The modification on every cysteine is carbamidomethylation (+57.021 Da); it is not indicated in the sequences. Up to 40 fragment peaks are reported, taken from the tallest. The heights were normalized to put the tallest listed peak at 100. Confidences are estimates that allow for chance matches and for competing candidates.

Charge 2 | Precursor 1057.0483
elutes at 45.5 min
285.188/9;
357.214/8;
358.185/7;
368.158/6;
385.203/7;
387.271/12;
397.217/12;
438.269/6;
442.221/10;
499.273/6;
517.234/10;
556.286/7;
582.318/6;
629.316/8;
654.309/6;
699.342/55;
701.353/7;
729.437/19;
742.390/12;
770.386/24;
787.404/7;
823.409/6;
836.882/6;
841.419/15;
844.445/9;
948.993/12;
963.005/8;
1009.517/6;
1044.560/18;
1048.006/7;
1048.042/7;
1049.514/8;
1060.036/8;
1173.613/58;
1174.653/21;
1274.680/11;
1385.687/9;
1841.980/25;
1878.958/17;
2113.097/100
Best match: EAALGWAAAVETVDGDAVIVR
Confidence: near certain, 99%
PTMs: none
From protein: Cation pump-linked membrane protein fixH (fixH, A0A0H3C9G3)
Protein's organism: Caulobacter vibrioides
Neutral mass: 2112.082 Da
Order not shown by the fragments: E1-A3, W6-A7, T12-V13, G15-V18, I19-R21
Interpreted peaks:
357.214 → a4
385.203 → b4
387.271 → y3
442.221 → b5
699.342 → b7
729.437 → y7
742.390 → a8
770.386 → b8
823.409 → b9-H2O
841.419 → b9
844.445 → y8
1044.560 → y10
1048.042 → precursor-H2O++
1173.613 → y11
1841.980 → y18
2113.097 → precursor

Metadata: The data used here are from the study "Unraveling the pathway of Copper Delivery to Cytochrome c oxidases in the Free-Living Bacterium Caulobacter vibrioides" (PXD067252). Sample from Caulobacter vibrioides NA1000. Experimental condition: strain: NA1000; material: whole cells. Enzymatic digestion was performed using trypsin. Instrument for these spectra: timsTOF Pro.